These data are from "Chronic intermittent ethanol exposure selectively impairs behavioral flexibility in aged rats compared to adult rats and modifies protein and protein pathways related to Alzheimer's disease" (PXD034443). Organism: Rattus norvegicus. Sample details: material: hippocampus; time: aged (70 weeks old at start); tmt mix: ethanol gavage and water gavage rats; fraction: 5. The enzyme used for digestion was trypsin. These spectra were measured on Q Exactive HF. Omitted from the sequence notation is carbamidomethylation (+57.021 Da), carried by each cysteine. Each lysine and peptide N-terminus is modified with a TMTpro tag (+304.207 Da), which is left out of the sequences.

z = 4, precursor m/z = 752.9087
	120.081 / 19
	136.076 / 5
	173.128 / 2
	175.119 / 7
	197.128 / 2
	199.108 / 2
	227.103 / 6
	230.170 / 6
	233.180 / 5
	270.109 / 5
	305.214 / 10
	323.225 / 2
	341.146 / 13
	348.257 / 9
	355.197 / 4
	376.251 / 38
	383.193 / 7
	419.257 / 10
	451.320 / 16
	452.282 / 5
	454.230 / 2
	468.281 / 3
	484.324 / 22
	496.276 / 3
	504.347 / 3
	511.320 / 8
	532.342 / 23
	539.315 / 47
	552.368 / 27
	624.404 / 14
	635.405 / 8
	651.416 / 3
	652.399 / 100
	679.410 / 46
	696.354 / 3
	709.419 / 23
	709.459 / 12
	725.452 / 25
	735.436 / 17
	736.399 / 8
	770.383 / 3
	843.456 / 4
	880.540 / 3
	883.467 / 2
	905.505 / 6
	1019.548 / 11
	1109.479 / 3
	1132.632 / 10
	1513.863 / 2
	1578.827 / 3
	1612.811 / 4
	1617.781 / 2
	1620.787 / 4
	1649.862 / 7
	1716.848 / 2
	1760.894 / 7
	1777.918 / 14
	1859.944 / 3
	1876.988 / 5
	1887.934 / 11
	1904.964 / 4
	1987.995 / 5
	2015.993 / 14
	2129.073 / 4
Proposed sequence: unknown